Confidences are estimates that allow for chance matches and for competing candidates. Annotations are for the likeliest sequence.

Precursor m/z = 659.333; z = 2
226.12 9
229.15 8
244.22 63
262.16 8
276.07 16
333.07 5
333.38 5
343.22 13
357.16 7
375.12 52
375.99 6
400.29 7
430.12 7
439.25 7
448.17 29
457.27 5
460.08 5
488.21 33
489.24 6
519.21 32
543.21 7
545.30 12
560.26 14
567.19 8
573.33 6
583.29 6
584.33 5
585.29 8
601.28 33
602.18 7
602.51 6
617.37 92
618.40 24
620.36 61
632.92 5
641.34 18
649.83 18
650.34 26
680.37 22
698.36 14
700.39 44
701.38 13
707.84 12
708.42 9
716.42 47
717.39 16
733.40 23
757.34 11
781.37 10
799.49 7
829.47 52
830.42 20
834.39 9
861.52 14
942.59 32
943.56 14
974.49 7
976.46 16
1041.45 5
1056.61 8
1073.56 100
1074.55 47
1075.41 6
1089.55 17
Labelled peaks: 262.16 = y2; 333.38 = y3; 448.17 = y4; 519.21 = y5; 620.36 = y6; 733.40 = y7; 861.52 = y8; 976.46 = y9; 1089.55 = y10; 545.30 = y10 2+; 229.15 = b2; 457.27 = b4; 585.29 = b5; 698.36 = b6; 799.49 = b7; 1056.61 = b10; 430.12 = y4-H2O; 439.25 = b4-H2O; 567.19 = b5-H2O; 680.37 = b6-H2O; 781.37 = b7-H2O; 650.34 = parent-H2O 2+
Best hit: EVLDQLTADASR
Assignment confidence: 0.99
Also possible: -
Modifications: none
Chemical formula: C54H92N16O22
Calculated mass: 1316.6572 Da
Protein: U-box domain-containing protein (AB1Y20_011561, A0AB34IGV7)
Position in protein: 730-741
Order not shown by the fragments: E1-V2, S11-R12

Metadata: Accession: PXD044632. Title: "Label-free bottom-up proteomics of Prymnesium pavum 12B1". Species sampled: Prymnesium parvum. Recorded for this sample: strain: 12B1; material: lyophilized cell pellet; extract: tryptic peptides (urea/SDS lysate). The enzyme used for digestion was trypsin. These are CID spectra acquired on Orbitrap Fusion. Fragment masses are of low resolution, good to about 0.5 m/z.